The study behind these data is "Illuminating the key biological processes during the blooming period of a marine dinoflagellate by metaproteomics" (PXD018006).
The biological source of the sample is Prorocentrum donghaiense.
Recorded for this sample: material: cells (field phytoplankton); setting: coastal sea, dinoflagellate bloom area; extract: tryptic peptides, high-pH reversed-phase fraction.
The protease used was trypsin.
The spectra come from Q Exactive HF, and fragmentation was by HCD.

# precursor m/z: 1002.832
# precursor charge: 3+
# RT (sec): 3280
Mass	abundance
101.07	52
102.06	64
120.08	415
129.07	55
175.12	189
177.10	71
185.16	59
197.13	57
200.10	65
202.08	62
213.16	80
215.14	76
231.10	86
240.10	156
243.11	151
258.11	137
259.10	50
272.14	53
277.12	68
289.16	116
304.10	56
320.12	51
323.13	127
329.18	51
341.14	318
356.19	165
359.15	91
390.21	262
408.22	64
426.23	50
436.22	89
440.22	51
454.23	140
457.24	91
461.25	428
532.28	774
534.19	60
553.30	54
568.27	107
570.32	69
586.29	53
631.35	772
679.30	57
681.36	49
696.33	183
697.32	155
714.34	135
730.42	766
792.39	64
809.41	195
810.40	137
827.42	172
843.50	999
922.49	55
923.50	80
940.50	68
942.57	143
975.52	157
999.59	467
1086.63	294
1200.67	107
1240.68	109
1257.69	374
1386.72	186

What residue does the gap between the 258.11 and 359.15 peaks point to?
The residue matching the gap of 101.04 is threonine (T), residue mass 101.05.

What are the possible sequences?
EQTLNQILTEMDGFEGNSGVIVVAATNR, high

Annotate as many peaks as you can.
175.12 y1, 289.16 y2, 390.21 y3, 461.25 y4, 532.28 y5, 631.35 y6, 730.42 y7, 843.50 y8, 942.57 y9, 999.59 y10, 1086.63 y11, 1200.67 y12, 1257.69 y13, 1386.72 y14, 258.11 b2, 359.15 b3, 714.34 b6, 827.42 b7, 940.50 b8, 272.14 y2-NH3, 240.10 b2-H2O, 341.14 b3-H2O, 454.23 b4-H2O, 568.27 b5-H2O, 696.33 b6-H2O, 697.32 b6-NH3, 809.41 b7-H2O, 810.40 b7-NH3, 922.49 b8-H2O, 102.06 a1, 185.16 int(VI-CO), 197.13 int(TL-H2O), 202.08 int(NS), 213.16 int(VI), 215.14 int(TL), 231.10 int(TE), 243.11 int(NQ), 259.10 int(GNS), 277.12 int(FE), 304.10 int(MDG), 320.12 int(DGF), 329.18 int(TLN), 356.19 int(LNQ), 457.24 int(QTLN), 101.07 Q immonium, 120.08 F immonium

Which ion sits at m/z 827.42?
You are looking at b7 at m/z 827.42, which corresponds to the first 7 residues (EQTLNQI), charge 1+.

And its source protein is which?
AAA+ ATPase domain-containing protein (PCOR1329_LOCUS67048, A0ABN9WG62, Prorocentrum cordatum), residues 353 to 380; the same sequence is also encoded elsewhere (other genes: 2).